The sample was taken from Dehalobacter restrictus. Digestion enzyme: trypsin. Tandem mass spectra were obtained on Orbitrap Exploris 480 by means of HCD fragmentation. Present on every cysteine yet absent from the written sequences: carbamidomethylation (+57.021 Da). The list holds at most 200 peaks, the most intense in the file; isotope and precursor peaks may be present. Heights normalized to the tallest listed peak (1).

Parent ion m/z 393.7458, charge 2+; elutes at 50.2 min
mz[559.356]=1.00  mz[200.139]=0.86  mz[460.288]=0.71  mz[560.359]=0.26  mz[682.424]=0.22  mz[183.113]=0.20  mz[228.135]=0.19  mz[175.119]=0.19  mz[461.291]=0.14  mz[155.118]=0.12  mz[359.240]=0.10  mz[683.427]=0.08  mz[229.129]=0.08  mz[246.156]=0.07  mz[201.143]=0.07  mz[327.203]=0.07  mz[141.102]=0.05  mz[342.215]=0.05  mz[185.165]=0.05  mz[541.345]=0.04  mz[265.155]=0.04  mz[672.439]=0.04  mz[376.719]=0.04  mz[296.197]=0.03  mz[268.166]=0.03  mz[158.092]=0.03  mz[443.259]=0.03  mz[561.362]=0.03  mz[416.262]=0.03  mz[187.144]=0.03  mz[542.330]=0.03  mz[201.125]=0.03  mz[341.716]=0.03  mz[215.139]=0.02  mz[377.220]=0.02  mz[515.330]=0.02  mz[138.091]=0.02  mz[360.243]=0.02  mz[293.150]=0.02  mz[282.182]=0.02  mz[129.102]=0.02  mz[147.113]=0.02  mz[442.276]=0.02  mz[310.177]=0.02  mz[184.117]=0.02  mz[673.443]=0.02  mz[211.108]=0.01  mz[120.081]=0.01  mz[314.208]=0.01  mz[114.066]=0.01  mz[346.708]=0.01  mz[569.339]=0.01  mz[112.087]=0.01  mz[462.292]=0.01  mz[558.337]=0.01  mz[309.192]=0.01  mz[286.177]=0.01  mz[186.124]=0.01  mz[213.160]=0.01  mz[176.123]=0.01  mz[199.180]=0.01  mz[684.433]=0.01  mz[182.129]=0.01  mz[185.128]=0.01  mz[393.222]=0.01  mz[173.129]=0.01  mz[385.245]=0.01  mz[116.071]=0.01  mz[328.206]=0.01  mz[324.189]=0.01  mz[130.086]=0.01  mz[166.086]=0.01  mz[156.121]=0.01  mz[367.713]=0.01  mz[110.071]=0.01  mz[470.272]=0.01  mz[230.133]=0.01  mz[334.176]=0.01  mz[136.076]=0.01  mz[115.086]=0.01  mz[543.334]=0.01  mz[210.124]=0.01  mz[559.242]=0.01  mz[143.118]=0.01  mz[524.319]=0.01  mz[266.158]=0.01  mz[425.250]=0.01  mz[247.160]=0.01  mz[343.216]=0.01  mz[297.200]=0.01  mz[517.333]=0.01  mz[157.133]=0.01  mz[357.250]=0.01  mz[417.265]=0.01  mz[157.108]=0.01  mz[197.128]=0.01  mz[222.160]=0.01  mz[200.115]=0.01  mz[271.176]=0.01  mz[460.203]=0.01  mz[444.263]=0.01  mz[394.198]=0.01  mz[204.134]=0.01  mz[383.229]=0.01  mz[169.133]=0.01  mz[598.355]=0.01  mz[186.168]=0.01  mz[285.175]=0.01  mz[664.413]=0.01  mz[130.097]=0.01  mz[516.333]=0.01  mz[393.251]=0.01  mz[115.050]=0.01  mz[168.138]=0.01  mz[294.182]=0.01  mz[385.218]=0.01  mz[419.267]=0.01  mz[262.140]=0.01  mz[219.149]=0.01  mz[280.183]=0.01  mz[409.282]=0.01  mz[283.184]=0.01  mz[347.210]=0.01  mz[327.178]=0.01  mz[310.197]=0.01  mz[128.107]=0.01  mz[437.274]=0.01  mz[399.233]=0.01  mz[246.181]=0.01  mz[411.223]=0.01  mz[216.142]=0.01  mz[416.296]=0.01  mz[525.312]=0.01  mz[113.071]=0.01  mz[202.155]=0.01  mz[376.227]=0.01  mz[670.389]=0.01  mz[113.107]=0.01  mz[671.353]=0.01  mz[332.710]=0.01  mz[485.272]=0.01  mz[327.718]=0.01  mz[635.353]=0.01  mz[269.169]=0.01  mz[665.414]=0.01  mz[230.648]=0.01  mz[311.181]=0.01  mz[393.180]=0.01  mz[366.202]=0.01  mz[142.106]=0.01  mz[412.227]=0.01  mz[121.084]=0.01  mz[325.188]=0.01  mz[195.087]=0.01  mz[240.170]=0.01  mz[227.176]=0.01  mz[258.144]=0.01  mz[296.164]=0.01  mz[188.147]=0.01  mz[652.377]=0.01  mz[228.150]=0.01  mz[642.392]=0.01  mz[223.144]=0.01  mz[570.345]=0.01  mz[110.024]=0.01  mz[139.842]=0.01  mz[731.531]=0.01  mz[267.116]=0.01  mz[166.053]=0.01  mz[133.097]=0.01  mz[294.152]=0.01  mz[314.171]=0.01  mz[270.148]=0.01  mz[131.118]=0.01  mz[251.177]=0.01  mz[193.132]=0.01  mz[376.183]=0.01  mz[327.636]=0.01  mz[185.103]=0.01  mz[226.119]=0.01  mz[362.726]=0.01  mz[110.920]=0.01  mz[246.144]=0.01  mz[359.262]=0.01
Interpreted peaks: 559.356 (y5), 200.139 (a2), 460.288 (y4), 560.359 (y5 isotope), 183.113 (internal-VT-H2O), 228.135 (b2), 175.119 (y1), 461.291 (y4 isotope), 359.240 (y3), 229.129 (y2-NH3), 246.156 (y2), 201.143 (a2 isotope), 327.203 (b3), 342.215 (y3-NH3), 185.165 (internal-LV-CO), 672.439 (y6), 296.197 (internal-LVT-H2O), 268.166 (internal-TLA-H2O), 158.092 (y1-NH3), 443.259 (y4-NH3), 561.362 (y5 2nd isotope), 187.144 (internal-TL-CO), 542.330 (y5-NH3), 201.125 (internal-VT), 215.139 (internal-TL), 360.243 (y3 isotope), 442.276 (y4-H2O), 310.177 (b3-NH3), 184.117 (internal-VT-H2O isotope), 673.443 (y6 isotope), 211.108 (b2-NH3), 314.208 (internal-LVT), 112.087 (Imm-R-NH3), 462.292 (y4 2nd isotope), 309.192 (b3-H2O), 286.177 (internal-TLA), 213.160 (internal-LV), 176.123 (y1 isotope), 185.128 (internal-LA), 173.129 (internal-VT-CO), 385.245 (internal-VTLA), 328.206 (b3 isotope), 230.133 (y2-NH3 isotope), 543.334 (y5-NH3 isotope), 210.124 (b2-H2O), 247.160 (y2 isotope), 343.216 (y3-NH3 isotope), 297.200 (internal-LVT-H2O isotope), 157.133 (internal-LA-CO), 157.108 (y1-H2O), 197.128 (internal-TL-H2O), 271.176 (y5-H2O++), 444.263 (y4-NH3 isotope), 186.168 (internal-LV-CO isotope), 280.183 (y5++), 310.197 (b3-H2O isotope), 411.223 (b4-NH3), 216.142 (internal-TL isotope), 327.718 (y6-H2O++), 269.169 (internal-TLA-H2O isotope), 230.648 (y4++), 311.181 (b3-NH3 isotope), 188.147 (internal-TL-CO isotope)
Possible sequences:
1. NLVTLAR [near certain]
Modified residues: none
Chemical formula: C34H63N11O10
Calculated mass: 785.4759 Da
Error: +1.4 ppm
Intensity explained: 78%
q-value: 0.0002
Source protein: Chaperone protein ClpB (clpB, A0A857DIZ3)
Residues: 170-176
Organism: Dehalobacter restrictus
Precursor neutral mass: 785.477 Da